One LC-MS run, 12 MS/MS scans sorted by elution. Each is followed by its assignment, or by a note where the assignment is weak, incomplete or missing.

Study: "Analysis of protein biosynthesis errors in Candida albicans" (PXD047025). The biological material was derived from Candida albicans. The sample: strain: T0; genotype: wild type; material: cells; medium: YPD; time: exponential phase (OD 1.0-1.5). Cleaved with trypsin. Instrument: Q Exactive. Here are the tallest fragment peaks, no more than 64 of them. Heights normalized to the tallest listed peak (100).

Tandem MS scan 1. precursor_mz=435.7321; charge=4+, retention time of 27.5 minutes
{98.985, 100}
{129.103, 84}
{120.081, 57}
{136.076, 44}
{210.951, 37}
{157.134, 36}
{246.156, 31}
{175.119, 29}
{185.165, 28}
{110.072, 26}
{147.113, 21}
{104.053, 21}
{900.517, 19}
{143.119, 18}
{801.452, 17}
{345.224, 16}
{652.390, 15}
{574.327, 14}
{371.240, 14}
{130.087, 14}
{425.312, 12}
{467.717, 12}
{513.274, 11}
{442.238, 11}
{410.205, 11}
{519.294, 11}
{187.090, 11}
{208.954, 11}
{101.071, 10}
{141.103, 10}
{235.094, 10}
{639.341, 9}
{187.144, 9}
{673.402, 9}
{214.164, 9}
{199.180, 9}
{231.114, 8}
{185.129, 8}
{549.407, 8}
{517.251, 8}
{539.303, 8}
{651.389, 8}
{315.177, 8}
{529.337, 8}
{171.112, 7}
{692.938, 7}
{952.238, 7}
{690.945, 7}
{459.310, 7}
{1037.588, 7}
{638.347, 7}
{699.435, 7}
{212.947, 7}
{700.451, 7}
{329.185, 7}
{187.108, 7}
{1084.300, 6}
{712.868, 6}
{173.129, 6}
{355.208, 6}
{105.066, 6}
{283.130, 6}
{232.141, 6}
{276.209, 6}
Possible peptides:
1. AIMMQQHVQVDGKVR 0.99
Explained intensity: 23% | Bonds covered: 9 of 14
Identified fragments:
ion	m/z
a2	157.13
y1	175.12
Imm-H	110.07
Imm-M	104.05
y8	900.52
y7	801.45
y5	574.33
y9²⁺	519.29
Imm-Q	101.07
y6	673.40
b2	185.13
y4	459.31
y9	1037.59
y11-H2O²⁺	638.35
y12²⁺	712.87

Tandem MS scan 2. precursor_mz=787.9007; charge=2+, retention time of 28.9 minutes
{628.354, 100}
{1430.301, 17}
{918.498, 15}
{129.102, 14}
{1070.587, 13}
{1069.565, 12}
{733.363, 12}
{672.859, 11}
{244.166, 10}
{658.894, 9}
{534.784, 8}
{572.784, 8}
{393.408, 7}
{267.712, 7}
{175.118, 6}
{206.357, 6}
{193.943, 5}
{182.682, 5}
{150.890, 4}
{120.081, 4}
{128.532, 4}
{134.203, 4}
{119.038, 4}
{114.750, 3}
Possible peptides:
1. FTEQNLVDPNNKR 0.90
Explained intensity: 47% | Bonds covered: 4 of 12 | From protein: Cu-binding protein (SCO1, A0A1D8PTX2)
Identified fragments:
ion	m/z
y5	628.35
y9	1069.57
b6	733.36
y1	175.12
Imm-F	120.08

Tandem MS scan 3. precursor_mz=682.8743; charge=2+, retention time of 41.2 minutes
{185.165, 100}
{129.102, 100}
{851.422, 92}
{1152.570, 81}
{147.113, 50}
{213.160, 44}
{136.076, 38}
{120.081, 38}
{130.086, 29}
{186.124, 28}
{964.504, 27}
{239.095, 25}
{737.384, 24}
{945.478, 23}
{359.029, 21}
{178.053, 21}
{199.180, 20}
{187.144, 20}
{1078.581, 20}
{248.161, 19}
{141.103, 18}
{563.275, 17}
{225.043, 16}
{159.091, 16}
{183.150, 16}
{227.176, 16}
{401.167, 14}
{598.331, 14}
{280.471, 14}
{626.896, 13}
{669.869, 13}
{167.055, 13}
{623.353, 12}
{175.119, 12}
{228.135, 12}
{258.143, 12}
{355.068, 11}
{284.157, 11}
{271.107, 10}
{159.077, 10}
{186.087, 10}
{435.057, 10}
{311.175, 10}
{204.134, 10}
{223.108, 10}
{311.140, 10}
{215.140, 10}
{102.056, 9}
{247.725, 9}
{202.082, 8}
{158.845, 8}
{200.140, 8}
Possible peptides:
1. LVSTINANYIEK 0.90
Explained intensity: 55% | Bonds covered: 5 of 11 | From protein: Large ribosomal subunit protein eL8A (RPL82, A0A1D8PF11)
Identified fragments:
ion	m/z
a2	185.17
y1-H2O	129.10
y7	851.42
y10	1152.57
y1	147.11
b2	213.16
Imm-Y	136.08
y1-NH3	130.09
y8	964.50
y6	737.38
internal-TI-CO	187.14
internal-IN	228.14
y2-H2O	258.14
internal-NA	186.09
internal-TI	215.14
Imm-E	102.06
internal-IN-CO	200.14

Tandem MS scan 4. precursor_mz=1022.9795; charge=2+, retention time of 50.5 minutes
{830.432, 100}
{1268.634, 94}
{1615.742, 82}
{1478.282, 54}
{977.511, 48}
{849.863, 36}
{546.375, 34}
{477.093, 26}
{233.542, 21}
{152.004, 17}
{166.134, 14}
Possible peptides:
1. AGDSVAEFYQFPEEEKAK 0.60
Identified fragments:
ion	m/z
y7	830.43
y10	1268.63
y13	1615.74
y8	977.51

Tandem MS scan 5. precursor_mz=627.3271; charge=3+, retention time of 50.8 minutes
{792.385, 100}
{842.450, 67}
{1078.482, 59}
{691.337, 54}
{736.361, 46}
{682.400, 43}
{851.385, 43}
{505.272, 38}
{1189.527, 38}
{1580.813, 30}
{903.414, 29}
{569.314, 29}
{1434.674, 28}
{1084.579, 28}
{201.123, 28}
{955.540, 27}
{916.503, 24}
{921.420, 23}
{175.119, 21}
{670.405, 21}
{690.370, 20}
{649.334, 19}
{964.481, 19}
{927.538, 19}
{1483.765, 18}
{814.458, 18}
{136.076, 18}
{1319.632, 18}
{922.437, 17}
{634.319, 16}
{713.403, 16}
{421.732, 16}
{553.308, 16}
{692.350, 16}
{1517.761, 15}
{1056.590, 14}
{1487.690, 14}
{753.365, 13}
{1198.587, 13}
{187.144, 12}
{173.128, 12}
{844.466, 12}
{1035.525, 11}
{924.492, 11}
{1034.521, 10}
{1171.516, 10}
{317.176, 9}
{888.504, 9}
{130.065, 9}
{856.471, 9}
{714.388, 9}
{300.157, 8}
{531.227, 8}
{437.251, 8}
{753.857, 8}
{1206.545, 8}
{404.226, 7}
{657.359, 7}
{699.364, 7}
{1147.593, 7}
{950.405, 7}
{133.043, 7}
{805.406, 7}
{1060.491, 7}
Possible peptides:
1. QRGNLIYAIDSPDVYR 0.99
Explained intensity: 24% | Bonds covered: 9 of 15 | From protein: Nascent polypeptide-associated complex subunit alpha (EGD2, Q5ANP2)
Identified fragments:
ion	m/z
y6	736.36
b6	682.40
y7	851.39
b5	569.31
b8	916.50
y1	175.12
y5	649.33
y8	964.48
Imm-Y	136.08
y10	1198.59
y9	1035.53
a8	888.50
internal-AID	300.16
y3	437.25
Another precursor seems to contribute: NAADGLKGRVFEVC[+57.0215]LADLQGSEDHSYRK (5+), giving y4 553.31, y5 690.37, y10 1206.55, y11 1319.63, b14 1517.76

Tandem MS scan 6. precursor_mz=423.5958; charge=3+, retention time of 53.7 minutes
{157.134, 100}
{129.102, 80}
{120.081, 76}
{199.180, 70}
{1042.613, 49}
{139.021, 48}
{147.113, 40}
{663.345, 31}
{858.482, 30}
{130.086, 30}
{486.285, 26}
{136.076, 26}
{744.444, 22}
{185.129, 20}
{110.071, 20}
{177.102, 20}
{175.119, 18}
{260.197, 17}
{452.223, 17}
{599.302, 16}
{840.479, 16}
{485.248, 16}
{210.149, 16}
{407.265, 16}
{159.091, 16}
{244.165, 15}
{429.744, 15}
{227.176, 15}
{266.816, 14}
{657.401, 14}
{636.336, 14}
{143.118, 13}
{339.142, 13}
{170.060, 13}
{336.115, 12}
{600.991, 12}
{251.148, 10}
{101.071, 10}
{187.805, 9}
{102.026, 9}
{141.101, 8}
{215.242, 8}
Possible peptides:
1. IIALNSHLFLK 0.99
Explained intensity: 69% | Bonds covered: 8 of 10 | From protein: rRNA 2'-O-methyltransferase fibrillarin (NOP1, Q5A0V9)
Identified fragments:
ion	m/z
internal-IA-CO	157.13
y1-H2O	129.10
Imm-F	120.08
a2	199.18
y9	1042.61
y1	147.11
y7	858.48
y1-NH3	130.09
y8²⁺	486.29
y6	744.44
internal-IA	185.13
Imm-H	110.07
y2	260.20
internal-LNSH	452.22
y7-H2O	840.48
internal-SHLF	485.25
y3	407.27
y7²⁺	429.74
b2	227.18
y5	657.40
internal-NSH	339.14
internal-HL	251.15

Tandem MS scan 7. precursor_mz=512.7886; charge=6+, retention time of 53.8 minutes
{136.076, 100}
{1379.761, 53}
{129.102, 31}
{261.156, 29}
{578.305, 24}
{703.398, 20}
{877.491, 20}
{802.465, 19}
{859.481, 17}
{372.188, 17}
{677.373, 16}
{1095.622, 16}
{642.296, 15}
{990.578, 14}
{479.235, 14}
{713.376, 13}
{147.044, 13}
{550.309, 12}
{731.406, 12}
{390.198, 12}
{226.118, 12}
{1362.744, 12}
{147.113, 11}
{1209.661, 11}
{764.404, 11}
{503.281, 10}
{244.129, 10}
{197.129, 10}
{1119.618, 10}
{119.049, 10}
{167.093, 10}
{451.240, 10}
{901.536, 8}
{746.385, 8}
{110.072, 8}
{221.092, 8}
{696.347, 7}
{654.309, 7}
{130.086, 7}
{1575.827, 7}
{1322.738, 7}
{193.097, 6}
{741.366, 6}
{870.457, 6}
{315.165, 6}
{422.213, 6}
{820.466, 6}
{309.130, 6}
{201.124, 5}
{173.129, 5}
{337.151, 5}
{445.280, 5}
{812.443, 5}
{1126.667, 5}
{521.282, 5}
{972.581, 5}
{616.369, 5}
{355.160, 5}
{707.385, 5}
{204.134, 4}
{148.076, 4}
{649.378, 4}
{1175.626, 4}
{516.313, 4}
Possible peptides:
1. LRENNKDLVENIHAVSIGPLKSQDILR 0.60
Identified fragments:
ion	m/z
y6	731.41
Imm-H	110.07
b13	1575.83
b7	870.46
y10	1126.67
y8	972.58
y4	516.31

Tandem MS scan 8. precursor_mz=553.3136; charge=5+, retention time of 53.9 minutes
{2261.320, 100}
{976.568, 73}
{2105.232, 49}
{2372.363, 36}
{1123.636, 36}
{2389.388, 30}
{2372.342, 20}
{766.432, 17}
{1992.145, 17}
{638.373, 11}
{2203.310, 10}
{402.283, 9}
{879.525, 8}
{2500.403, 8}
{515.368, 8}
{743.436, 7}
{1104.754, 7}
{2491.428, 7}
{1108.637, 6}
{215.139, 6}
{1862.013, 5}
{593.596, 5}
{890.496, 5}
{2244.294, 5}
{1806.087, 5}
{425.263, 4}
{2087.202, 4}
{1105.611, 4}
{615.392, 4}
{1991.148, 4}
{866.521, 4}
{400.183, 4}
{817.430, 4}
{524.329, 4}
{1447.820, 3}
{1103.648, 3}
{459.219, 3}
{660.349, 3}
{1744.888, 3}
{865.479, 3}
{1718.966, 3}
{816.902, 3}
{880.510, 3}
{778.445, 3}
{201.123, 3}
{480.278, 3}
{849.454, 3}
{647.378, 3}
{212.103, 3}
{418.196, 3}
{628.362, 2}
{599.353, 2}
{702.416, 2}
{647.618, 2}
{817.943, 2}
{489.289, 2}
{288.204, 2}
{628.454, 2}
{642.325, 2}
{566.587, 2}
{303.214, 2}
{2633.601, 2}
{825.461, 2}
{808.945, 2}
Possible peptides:
1. ASNTQGVLGEQGRRIHELTSLIVKR 0.90
Explained intensity: 43% | Bonds covered: 9 of 24 | From protein: Small ribosomal subunit protein uS3 (RPS3, A0A1D8PSV5)
Identified fragments:
ion	m/z
y20	2261.32
y18	2105.23
y21	2389.39
y21-NH3	2372.34
y17	1992.15
y3	402.28
y4	515.37
internal-LT	215.14
y20-NH3	2244.29
y15	1806.09
internal-SL	201.12
y18³⁺	702.42
y5	628.45
y2	303.21
Another precursor seems to contribute: STQTIFPLQNVHIR (3+), giving y2 288.20, b4 418.20, y3 425.26, y4 524.33, y5 638.37, y6 766.43, y8 976.57, y9 1123.64

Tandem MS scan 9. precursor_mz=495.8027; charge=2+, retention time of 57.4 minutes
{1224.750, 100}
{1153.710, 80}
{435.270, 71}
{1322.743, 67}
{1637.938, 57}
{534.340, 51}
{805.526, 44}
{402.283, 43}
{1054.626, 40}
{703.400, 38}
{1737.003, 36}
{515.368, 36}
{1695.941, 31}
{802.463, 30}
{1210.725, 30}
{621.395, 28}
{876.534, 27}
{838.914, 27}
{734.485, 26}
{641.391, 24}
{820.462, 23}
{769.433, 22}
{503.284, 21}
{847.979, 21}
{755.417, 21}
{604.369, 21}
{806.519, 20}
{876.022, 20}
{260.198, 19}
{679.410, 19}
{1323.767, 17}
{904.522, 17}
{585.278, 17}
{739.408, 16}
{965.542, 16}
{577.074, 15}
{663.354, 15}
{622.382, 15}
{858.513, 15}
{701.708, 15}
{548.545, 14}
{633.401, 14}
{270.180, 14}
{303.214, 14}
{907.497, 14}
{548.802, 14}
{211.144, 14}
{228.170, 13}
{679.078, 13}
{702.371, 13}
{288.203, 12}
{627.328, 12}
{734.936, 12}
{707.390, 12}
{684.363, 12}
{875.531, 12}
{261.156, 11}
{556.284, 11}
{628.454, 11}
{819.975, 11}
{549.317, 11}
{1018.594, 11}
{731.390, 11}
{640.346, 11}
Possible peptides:
1. NAAIFTILK 0.90
Explained intensity: 9% | Bonds covered: 4 of 8 | From protein: Putative alpha-1,3-mannosyltransferase MNN14 (MNN14, Q59YS7)
Identified fragments:
ion	m/z
y7	805.53
y5	621.40
y6	734.49
y5-NH3	604.37
y2	260.20

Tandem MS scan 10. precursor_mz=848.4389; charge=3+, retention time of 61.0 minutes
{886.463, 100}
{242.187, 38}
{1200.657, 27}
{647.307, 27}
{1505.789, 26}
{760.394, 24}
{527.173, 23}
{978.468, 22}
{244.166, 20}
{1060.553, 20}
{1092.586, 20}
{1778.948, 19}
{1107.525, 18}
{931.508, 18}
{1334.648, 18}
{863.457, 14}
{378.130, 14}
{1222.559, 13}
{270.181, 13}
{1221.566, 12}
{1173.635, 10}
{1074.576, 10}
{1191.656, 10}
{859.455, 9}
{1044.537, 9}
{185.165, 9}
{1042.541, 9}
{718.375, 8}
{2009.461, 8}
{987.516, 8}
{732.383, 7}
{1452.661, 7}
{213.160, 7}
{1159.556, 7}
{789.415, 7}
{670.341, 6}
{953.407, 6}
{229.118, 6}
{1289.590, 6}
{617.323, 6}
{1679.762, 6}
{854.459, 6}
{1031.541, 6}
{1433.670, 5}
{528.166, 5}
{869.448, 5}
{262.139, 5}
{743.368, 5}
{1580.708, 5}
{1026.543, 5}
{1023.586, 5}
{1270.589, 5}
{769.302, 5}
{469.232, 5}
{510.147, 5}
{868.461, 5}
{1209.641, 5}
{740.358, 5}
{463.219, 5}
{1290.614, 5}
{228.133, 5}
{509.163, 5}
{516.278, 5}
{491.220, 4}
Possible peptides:
1. EAKLPHYLASVLNEDSNTSLVDK 0.90
Explained intensity: 18% | Bonds covered: 6 of 22 | From protein: Hsp70 nucleotide exchange factor FES1 (FES1, Q59NN8)
Identified fragments:
ion	m/z
y9	978.47
b10-H2O	1092.59
y10	1107.53
y12	1334.65
y8	863.46
y11 isotope	1222.56
y11	1221.57
b11-H2O	1191.66
y2	262.14
b11	1209.64

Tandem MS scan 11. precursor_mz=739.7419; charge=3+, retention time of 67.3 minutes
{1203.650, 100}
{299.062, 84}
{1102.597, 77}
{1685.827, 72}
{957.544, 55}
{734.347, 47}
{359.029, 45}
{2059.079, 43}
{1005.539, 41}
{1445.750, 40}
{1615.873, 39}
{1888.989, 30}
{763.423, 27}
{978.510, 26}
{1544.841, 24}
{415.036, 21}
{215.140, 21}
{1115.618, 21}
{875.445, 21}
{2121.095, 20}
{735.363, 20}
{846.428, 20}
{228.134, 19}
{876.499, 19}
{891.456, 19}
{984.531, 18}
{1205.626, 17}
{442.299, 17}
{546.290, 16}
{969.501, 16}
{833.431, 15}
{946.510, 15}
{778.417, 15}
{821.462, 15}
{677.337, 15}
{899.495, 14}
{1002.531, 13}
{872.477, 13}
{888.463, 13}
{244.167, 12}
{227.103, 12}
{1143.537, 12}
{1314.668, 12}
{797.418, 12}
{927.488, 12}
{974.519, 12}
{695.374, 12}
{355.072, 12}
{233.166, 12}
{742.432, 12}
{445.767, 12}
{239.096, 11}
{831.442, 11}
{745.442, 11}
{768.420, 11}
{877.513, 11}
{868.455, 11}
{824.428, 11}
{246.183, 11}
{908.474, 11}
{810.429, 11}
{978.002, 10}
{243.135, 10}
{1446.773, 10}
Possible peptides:
1. IKYPINSEGLPELTSDIISK 0.90
Explained intensity: 18% | Bonds covered: 6 of 19 | From protein: Protein channel (TOM70, Q59LZ5)
Identified fragments:
ion	m/z
y10	1102.60
y9	1005.54
y7	763.42
b10	1115.62
y8	876.50
b9-H2O	984.53
y4-H2O	442.30
b14²⁺	778.42
b9	1002.53
b8-H2O	927.49

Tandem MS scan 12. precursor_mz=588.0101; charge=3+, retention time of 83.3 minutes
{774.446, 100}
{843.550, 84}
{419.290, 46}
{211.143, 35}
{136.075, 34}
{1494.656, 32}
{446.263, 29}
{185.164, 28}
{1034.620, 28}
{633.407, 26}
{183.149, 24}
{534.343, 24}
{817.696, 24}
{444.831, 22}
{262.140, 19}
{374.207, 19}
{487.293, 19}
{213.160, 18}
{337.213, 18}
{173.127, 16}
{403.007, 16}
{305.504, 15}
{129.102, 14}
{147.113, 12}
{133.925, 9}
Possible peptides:
1. LVAAPLYFITVQALDK 0.90
Explained intensity: 39% | Bonds covered: 5 of 15 | From protein: Eukaryotic translation initiation factor 2 subunit alpha (SUI2, Q5AAU7)
Identified fragments:
ion	m/z
y7	774.45
Imm-Y	136.08
y4	446.26
a2	185.16
y2	262.14
internal-PLY	374.21
b2	213.16
y1-H2O	129.10
y1	147.11